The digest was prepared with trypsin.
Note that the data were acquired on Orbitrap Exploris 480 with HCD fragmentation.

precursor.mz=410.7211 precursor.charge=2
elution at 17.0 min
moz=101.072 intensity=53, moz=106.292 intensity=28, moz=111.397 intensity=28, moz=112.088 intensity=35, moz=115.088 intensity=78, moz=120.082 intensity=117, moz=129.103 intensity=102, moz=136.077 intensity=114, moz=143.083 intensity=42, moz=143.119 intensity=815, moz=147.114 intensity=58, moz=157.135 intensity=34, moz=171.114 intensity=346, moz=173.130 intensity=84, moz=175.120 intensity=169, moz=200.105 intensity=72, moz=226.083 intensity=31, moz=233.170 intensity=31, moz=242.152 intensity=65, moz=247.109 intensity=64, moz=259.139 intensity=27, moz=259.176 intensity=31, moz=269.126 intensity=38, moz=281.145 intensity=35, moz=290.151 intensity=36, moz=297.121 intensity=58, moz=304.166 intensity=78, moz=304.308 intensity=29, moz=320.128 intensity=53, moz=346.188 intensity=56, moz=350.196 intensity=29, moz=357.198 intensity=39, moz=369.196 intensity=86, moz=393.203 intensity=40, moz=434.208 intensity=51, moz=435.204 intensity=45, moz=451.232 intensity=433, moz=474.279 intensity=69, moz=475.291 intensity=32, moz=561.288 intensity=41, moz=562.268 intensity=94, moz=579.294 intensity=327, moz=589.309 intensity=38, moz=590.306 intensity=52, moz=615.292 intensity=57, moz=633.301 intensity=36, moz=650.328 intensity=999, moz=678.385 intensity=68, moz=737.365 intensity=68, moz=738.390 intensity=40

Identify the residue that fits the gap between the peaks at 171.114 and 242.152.
The spacing comes out at 71.038. That corresponds to alanine (A), residue mass 71.037.

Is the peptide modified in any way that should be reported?
No.

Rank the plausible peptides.
GLAQFER - 95%

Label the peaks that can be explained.
imm. Q (101.07) | imm. R-NH3 (112.09) | imm. F (120.08) | a2 (143.12) | b2 (171.11) | y1 (175.12) | internal AQ (200.11) | b3 (242.15) | y4-H2O++ (281.15) | y4++ (290.15) | y2 (304.17) | y3-NH3 (434.21) | y3 (451.23) | y4-H2O (561.29) | y4-NH3 (562.27) | y4 (579.29) | y5-NH3 (633.30) | y5 (650.33)

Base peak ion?
m/z 650.328 is y5: the last 5 residues (AQFER), charge 1+.

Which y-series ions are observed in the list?
y1, y2, y3, y4 and y5.

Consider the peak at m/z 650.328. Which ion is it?
The signal at m/z 650.328 corresponds to y5, namely the last 5 residues (AQFER), charge 1+.

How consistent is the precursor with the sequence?
Since the calculated m/z is 410.7192, the error works out to +4.6 ppm.